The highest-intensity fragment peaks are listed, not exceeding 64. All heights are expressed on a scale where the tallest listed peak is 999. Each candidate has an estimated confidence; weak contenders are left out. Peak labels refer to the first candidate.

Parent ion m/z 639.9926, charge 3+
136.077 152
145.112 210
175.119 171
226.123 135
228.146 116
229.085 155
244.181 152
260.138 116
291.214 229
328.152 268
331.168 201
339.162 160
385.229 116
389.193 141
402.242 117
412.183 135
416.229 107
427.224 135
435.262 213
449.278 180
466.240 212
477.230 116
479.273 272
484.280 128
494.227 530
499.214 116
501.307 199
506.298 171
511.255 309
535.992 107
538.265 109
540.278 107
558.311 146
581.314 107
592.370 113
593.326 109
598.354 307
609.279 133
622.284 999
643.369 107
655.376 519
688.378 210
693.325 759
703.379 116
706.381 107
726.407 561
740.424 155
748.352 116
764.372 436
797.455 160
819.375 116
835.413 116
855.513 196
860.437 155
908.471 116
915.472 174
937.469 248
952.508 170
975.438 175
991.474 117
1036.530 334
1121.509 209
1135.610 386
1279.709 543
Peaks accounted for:
| m/z | ion |
|---|---|
| 136.077 | imm(Y) |
| 175.119 | y1+ |
| 260.138 | b1+ |
| 331.168 | b2+ |
| 402.242 | y3+ |
| 466.240 | a3+ |
| 484.280 | y4-NH3+ |
| 494.227 | b3+ |
| 501.307 | y4+ |
| 598.354 | y5+ |
| 622.284 | b4+ |
| 655.376 | y6+ |
| 693.325 | b5+ |
| 726.407 | y7+ |
| 764.372 | b6+ |
| 797.455 | y8+ |
| 835.413 | b7+ |
| 1121.509 | b10+ |
Best hit: [iTRAQ4plex]-DAYQAAADNGAAGPVLNR
Conf.: confident
PTMs: an iTRAQ 4-plex tag on the N-terminus | Formula: C78[13C]3H128N25[15N]O28 | Precursor error: +5.1 ppm | Intensity explained: 43% | Precursor neutral mass: 1916.956 Da | Stretches of unproven order: D8-G10, L16-N17

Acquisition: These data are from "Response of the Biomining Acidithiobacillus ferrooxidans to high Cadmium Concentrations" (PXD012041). The sample was sourced from Acidithiobacillus ferrooxidans ATCC 53993. Conditions of this sample: strain: ATCC 53993; material: cells; itraq mix: control (114), adapted to 100 mM CdSO4 (115), 60 min shock in 75 mM CdSO4 (116). Peptides were generated by digestion with trypsin. Acquired on TripleTOF 5600.